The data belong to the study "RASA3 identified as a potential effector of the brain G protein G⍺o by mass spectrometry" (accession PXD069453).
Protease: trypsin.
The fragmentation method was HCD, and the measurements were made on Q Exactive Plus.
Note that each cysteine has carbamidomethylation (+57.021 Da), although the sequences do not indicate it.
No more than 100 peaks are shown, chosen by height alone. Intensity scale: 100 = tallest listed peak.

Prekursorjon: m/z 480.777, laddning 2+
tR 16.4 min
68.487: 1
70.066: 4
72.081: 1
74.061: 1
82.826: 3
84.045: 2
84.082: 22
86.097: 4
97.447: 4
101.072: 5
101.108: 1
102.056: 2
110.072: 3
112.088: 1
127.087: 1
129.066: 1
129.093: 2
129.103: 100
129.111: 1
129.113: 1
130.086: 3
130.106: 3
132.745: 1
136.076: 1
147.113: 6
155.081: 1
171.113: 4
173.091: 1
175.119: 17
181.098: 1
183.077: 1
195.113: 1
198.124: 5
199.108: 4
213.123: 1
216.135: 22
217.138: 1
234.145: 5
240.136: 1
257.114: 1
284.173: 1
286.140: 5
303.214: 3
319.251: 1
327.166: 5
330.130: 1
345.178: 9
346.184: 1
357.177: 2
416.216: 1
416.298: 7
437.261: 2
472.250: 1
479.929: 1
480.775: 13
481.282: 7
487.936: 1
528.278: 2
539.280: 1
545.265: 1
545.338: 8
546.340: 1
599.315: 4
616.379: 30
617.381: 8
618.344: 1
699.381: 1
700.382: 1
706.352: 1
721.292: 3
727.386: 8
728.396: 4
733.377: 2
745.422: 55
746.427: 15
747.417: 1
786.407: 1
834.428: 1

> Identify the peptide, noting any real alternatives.
SKEAEIKR (0.99)

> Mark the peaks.
84.045 is Imm-E-H2O, 84.082 is Imm-K-NH3, 86.097 is Imm-L/I, 101.108 is Imm-K, 102.056 is Imm-E, 112.088 is Imm-R-NH3, 129.113 is Imm-R, 175.119 is y1, 198.124 is b2-H2O, 199.108 is b2-NH3, 216.135 is b2, 217.138 is b2 isotope, 303.214 is y2, 327.166 is b3-H2O, 330.130 is internal EAE, 345.178 is b3, 346.184 is b3 isotope, 416.216 is b4, 416.298 is y3, 437.261 is y7++, 480.775 is prec++, 545.338 is y4, 546.340 is y4 isotope, 616.379 is y5, 617.381 is y5 isotope, 745.422 is y6, 746.427 is y6 isotope

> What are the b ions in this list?
b2, b3 and b4.